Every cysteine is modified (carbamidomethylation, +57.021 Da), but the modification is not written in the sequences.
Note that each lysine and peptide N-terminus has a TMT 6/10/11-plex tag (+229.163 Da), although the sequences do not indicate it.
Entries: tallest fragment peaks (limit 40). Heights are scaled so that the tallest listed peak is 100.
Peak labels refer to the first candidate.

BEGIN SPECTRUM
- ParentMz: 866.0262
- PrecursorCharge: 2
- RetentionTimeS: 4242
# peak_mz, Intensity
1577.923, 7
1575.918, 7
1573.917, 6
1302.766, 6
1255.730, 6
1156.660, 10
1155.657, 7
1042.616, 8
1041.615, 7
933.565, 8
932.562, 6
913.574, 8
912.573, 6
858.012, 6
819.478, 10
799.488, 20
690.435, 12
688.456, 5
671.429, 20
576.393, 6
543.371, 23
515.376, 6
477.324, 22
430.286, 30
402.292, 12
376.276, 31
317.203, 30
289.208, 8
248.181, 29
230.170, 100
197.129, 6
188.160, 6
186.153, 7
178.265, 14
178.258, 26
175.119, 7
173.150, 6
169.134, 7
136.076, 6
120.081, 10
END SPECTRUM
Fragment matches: y1 +K (376.276) | y2 +T (477.324) | y3 +V (576.393) | y4 +N (690.435) | y5 +E (819.478) | y6 +L (932.562) | b1 +S (317.203) | b2 +L (430.286) | b3 +L (543.371) | b4 +Q (671.429) | b5 +Q (799.488) | b6 +L (912.573) | b7 +E (1041.615) | b8 +N (1155.657) | y7-H2O (1042.616) | a1 (289.208) | a2 (402.292) | a3 (515.376) | tag ion (230.170)
Proposed peptide: SLLQQLENVTK [confident]
Modified residues: only the fixed ones
Formula: C71[13C]8H137N17[15N]2O23
Monoisotopic mass: 1730.0344 Da
Precursor mass error: +2.0 ppm
Bonds covered: 10 of 10
Measured neutral mass: 1730.038 Da
Residues the ladder does not order: none

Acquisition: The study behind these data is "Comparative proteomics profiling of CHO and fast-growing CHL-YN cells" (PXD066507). Sample organism: Cricetulus griseus. Conditions of this sample: tmt channels: CHO-K1-IgG cells, CHL-YN-IgG cells, lung tissue (triplicates); fraction: 24. Proteolysis was carried out with trypsin. Fragmentation was carried out by HCD, with Orbitrap Fusion Lumos as the instrument.